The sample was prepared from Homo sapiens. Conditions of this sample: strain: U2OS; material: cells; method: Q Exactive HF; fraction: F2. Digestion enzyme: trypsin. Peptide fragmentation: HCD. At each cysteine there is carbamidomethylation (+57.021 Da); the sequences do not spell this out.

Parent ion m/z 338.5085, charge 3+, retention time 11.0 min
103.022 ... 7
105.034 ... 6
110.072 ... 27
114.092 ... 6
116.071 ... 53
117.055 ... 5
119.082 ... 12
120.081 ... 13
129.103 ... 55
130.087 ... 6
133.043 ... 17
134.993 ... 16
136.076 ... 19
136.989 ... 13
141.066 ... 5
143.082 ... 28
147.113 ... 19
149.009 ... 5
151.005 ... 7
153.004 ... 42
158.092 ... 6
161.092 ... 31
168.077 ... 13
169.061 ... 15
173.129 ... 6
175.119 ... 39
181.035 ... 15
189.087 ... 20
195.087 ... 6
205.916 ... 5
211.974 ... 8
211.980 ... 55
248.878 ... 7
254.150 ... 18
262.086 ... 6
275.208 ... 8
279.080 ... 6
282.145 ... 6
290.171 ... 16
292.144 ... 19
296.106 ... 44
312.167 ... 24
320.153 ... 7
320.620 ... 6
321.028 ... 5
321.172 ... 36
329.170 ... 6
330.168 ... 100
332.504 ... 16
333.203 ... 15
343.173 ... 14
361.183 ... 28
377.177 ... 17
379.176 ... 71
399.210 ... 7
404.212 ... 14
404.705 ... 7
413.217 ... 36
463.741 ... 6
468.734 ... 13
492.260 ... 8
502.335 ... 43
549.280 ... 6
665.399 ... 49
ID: STCYGGIKK - 99%
Formula: C43H72N12O14S
Calculated monoisotopic mass: 1012.5012 Da
Mass error: +2.5 ppm
Matched intensity: 28%
Protein match: Fibrillin-2 (FBN2, P35556)
Neutral mass: 1012.504 Da
Order not fixed by the main ion series: G5-I7
Marked peaks:
103.022 ... 7 ?
105.034 ... 6 ?
110.072 ... 27 ?
114.092 ... 6 ?
116.071 ... 53 ?
117.055 ... 5 ?
119.082 ... 12 ?
120.081 ... 13 ?
129.103 ... 55 y(1)-H2O
130.087 ... 6 y(1)-NH3
133.043 ... 17 C(cam) immonium
134.993 ... 16 ?
136.076 ... 19 Y immonium
136.989 ... 13 ?
141.066 ... 5 ?
143.082 ... 28 ?
147.113 ... 19 y(1)
149.009 ... 5 ?
151.005 ... 7 ?
153.004 ... 42 ?
158.092 ... 6 ?
161.092 ... 31 a(2)
168.077 ... 13 ?
169.061 ... 15 ?
173.129 ... 6 ?
175.119 ... 39 ?
181.035 ... 15 ?
189.087 ... 20 b(2)
195.087 ... 6 ?
205.916 ... 5 ?
211.974 ... 8 ?
211.980 ... 55 ?
248.878 ... 7 ?
254.150 ... 18 ?
262.086 ... 6 ?
275.208 ... 8 y(2)
279.080 ... 6 ?
282.145 ... 6 ?
290.171 ... 16 ?
292.144 ... 19 ?
296.106 ... 44 ?
312.167 ... 24 ?
320.153 ... 7 ?
320.620 ... 6 ?
321.028 ... 5 ?
321.172 ... 36 ?
329.170 ... 6 ?
330.168 ... 100 ?
332.504 ... 16 precursor-H2O+++
333.203 ... 15 y(6)++
343.173 ... 14 ?
361.183 ... 28 ?
377.177 ... 17 ?
379.176 ... 71 ?
399.210 ... 7 ?
404.212 ... 14 ?
404.705 ... 7 y(7)-NH3++
413.217 ... 36 y(7)++
463.741 ... 6 y(8)++
468.734 ... 13 ?
492.260 ... 8 ?
502.335 ... 43 y(5)
549.280 ... 6 ?
665.399 ... 49 y(6)